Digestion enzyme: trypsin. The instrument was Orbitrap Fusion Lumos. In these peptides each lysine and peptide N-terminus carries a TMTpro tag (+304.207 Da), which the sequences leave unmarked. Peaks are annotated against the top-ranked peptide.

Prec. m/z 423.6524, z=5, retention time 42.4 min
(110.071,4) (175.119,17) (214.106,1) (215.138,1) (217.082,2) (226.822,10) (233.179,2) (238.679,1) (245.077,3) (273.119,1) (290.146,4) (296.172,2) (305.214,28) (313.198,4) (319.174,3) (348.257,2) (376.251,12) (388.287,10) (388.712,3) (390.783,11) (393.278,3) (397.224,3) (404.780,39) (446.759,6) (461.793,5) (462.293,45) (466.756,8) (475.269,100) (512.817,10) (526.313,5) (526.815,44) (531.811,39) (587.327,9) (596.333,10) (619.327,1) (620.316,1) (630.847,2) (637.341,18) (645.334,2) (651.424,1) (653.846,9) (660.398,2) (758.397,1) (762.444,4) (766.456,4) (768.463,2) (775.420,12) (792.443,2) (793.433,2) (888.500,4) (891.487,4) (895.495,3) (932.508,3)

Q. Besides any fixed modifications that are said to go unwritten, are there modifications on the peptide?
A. Yep: deamidation on N3.

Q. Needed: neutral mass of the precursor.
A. 2113.226 Da, calculated as (m/z − 1.00728) × 5.

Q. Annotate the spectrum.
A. 175.119 = y1 +R, 290.146 = y2 +D, 214.106 = y3^2+ +H, 637.341 = y5 +PL, 319.174 = y5^2+, 397.224 = y6^2+ +R, 446.759 = y7^2+ +V, 475.269 = y8^2+ +G, 531.811 = y9^2+ +I, 596.333 = y10^2+ +E, 653.846 = y11^2+ +N(+0.98), 376.251 = b1 +A, 404.780 = b2^2+ +K, 462.293 = b3^2+ +N(+0.98), 526.815 = b4^2+ +E, 273.119 = y2-NH3, 619.327 = y5-H2O, 620.316 = y5-NH3, 388.712 = y6-NH3^2+, 932.508 = y8-NH3, 466.756 = y8-NH3^2+, 587.327 = y10-H2O^2+, 645.334 = y11-NH3^2+, 348.257 = a1, 217.082 = int N(+0.98)E-CO, 245.077 = int N(+0.98)E, 313.198 = int GVR, 110.071 = immonium H, 305.214 = whole tag

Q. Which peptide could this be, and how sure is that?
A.
#1 AKN(+0.98)EIGVRPLHDR, 99%

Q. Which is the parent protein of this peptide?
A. Co-chaperonin GroES (groES, Q6MRI2), residues 2 to 14.